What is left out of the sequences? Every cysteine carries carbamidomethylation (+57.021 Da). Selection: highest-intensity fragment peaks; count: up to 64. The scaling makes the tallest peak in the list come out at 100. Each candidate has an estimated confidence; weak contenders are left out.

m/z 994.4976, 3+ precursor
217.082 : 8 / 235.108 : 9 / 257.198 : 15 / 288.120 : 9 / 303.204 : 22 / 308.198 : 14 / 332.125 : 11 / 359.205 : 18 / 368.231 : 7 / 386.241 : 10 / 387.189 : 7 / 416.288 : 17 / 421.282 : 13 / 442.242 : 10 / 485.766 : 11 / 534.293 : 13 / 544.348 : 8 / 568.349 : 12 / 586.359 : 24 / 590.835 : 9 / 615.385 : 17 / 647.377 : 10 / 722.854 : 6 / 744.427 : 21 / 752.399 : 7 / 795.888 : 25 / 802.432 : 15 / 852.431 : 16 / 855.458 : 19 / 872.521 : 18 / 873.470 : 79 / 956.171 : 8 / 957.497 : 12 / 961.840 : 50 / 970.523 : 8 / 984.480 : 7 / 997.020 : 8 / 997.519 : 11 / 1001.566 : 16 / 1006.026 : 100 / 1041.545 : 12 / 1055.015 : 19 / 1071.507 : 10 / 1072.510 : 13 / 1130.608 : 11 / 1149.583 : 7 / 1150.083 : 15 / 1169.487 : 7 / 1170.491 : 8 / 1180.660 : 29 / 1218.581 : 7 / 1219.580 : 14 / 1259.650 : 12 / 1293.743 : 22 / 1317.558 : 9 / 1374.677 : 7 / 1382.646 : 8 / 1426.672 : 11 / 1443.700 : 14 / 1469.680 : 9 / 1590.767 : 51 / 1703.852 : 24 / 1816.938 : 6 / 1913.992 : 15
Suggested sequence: KKETVSEAPPLLFS[Phospho]DEEEKEAQLGVK (prob. 99%)
Precursor mass error: +0.9 ppm; Matched intensity: 76%; Cleavages seen: 19 of 25; Neutral mass: 2980.471 Da; Residues whose order the peaks leave open: T4-V5, S6-E7, F13-S14, G24-K26
Interpreted peaks:
217.082 : 8 "internal-SE" / 235.108 : 9 "?" / 257.198 : 15 "b2" / 288.120 : 9 "internal-SEA" / 303.204 : 22 "y3" / 308.198 : 14 "y6^2" / 332.125 : 11 "?" / 359.205 : 18 "?" / 368.231 : 7 "b3-H2O" / 386.241 : 10 "b3" / 387.189 : 7 "internal-EEK" / 416.288 : 17 "y4" / 421.282 : 13 "internal-PPLL" / 442.242 : 10 "?" / 485.766 : 11 "b9^2" / 534.293 : 13 "b10^2" / 544.348 : 8 "y5" / 568.349 : 12 "b5-H2O" / 586.359 : 24 "b5" / 590.835 : 9 "b11^2" / 615.385 : 17 "y6" / 647.377 : 10 "b12^2" / 722.854 : 6 "?" / 744.427 : 21 "y7" / 752.399 : 7 "?" / 795.888 : 25 "?" / 802.432 : 15 "b7" / 852.431 : 16 "y15-H3PO4^2" / 855.458 : 19 "b8-H2O" / 872.521 : 18 "y8" / 873.470 : 79 "b8" / 956.171 : 8 "?" / 957.497 : 12 "y17-H3PO4^2" / 961.840 : 50 "p-H3PO4^3" / 970.523 : 8 "b9" / 984.480 : 7 "?" / 997.020 : 8 "?" / 997.519 : 11 "?" / 1001.566 : 16 "y9" / 1006.026 : 100 "y18-H3PO4^2" / 1041.545 : 12 "y19-H3PO4^2" / 1055.015 : 19 "y18^2" / 1071.507 : 10 "?" / 1072.510 : 13 "?" / 1130.608 : 11 "y10" / 1149.583 : 7 "y21-H3PO4^2" / 1150.083 : 15 "y21-H3PO4^2 iso1" / 1169.487 : 7 "?" / 1170.491 : 8 "?" / 1180.660 : 29 "b11" / 1218.581 : 7 "?" / 1219.580 : 14 "b21^2" / 1259.650 : 12 "y11" / 1293.743 : 22 "b12" / 1317.558 : 9 "?" / 1374.677 : 7 "y12" / 1382.646 : 8 "?" / 1426.672 : 11 "?" / 1443.700 : 14 "y13-H3PO4" / 1469.680 : 9 "?" / 1590.767 : 51 "?" / 1703.852 : 24 "y15-H3PO4" / 1816.938 : 6 "y16-H3PO4" / 1913.992 : 15 "y17-H3PO4"

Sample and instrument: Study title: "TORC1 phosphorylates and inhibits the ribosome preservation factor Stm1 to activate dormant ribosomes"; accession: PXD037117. The study's record names Saccharomyces cerevisiae and Homo sapiens. Recorded for this sample: extract: phosphopeptides (Fe(III)-IMAC enrichment). The measurements were made on Orbitrap Fusion Lumos.